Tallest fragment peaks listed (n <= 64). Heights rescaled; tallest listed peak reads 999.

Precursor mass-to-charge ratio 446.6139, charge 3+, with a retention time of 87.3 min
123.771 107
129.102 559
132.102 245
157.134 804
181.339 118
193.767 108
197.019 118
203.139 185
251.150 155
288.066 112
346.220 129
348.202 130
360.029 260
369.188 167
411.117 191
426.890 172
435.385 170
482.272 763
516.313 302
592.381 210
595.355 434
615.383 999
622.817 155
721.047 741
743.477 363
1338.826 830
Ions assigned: 132.102 = y1, 369.188 = b3, 482.272 = b4, 516.313 = y4, 595.355 = b5, 615.383 = y5, 743.477 = y6
Top hit: RPDLLKVVREL, firm
Elemental formula: C60H108N18O16
Matched intensity: 38%
Bond coverage: 6 of 10
Neutral mass: 1336.820 Da
Residues the ladder does not order: R1-D3, V8-E10

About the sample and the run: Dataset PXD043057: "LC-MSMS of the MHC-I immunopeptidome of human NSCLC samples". Source organism: Homo sapiens. Sample conditions: material: lung tumor tissue; clinical group: non-small cell lung carcinoma; extract: MHC class I immunoprecipitation (W6/32), eluted peptides. Was there a digestion step? No, the peptides were measured without protease treatment. The experiment used orbitrap as its mass spectrometer.